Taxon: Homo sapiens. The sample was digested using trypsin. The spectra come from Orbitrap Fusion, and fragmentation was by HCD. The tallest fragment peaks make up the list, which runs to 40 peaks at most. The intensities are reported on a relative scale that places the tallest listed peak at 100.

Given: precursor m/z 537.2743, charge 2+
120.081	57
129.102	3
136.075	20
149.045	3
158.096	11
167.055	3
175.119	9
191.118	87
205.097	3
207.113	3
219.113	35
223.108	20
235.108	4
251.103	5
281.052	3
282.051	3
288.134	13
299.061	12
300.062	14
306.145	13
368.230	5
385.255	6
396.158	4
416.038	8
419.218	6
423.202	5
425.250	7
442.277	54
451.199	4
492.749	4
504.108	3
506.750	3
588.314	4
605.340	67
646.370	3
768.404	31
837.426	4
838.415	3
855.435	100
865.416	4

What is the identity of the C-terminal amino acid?
Arginine [R].

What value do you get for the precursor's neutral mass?
Multiplying (m/z − 1.00728) by 2 gives a neutral mass of 1072.534 Da.

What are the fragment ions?
120.081 (immonium F), 136.075 (immonium Y), 175.119 (y1), 191.118 (a2), 207.113 (int(FS-CO)), 219.113 (b2), 223.108 (int(SY-CO)), 235.108 (int(FS)), 251.103 (int(SY)), 288.134 (b3-H2O), 306.145 (b3), 368.230 (y3-NH3), 385.255 (y3), 419.218 (y7-H2O++), 425.250 (y4-NH3), 442.277 (y4), 451.199 (b4-H2O), 492.749 (y8-H2O++), 588.314 (y5-NH3), 605.340 (y5), 768.404 (y6), 837.426 (y7-H2O), 838.415 (y7-NH3), 855.435 (y7)

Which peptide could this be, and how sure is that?
AFSYYGPLR
Probability correct: 99%

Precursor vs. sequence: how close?
The expected m/z is 537.2744, making the error -0.1 ppm.

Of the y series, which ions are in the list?
y1, y3, y4, y5, y6 and y7.